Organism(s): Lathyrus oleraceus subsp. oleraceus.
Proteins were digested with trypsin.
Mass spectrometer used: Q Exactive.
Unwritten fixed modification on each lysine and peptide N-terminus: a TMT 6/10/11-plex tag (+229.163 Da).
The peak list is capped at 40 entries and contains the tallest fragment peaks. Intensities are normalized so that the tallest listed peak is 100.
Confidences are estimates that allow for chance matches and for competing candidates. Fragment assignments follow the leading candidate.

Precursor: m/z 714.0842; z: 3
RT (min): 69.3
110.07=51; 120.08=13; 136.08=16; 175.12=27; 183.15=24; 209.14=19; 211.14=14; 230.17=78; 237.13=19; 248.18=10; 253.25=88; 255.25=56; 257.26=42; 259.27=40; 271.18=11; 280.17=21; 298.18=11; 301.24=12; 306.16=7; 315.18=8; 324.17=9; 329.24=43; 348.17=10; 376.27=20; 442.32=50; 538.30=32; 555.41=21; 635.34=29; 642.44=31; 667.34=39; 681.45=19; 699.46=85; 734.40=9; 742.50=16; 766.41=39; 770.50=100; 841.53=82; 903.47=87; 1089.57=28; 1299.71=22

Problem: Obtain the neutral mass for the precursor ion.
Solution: Subtract 1.00728 from the m/z and multiply the result by 3: 2139.231 Da.

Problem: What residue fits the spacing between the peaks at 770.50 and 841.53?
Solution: The two peaks differ by 71.03; this matches alanine (A), residue mass 71.04.

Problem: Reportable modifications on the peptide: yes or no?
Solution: None to report.

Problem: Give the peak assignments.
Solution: imm. H (110.07), imm. Y (136.08), y1 (175.12), int(PL-CO) (183.15), int(VH-CO) (209.14), int(PL) (211.14), whole tag (230.17), int(VH) (237.13), y2-NH3 (271.18), int(PLS-H2O) (280.17), int(PLS) (298.18), a1 (301.24), int(SVH-H2O) (306.16), int(SVH) (324.17), b1 (329.24), b2 (442.32), y4 (538.30), b3 (555.41), b4 (642.44), y5 (667.34), b5-H2O (681.45), b5 (699.46), a6 (742.50), y6 (766.41), b6 (770.50), b7 (841.53), y7 (903.47), y9 (1089.57), y11 (1299.71)

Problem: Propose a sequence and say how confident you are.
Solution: VILSGAAPLSVHVESYLR, 99%

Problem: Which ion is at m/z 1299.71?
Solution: Assignment for m/z 1299.71: y11, i.e. the last 11 residues (PLSVHVESYLR), charge 1+.

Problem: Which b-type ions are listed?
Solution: b1, b2, b3, b4, b5, b6 and b7.

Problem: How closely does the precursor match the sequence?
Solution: We calculate m/z 714.0824, so the error is +2.5 ppm.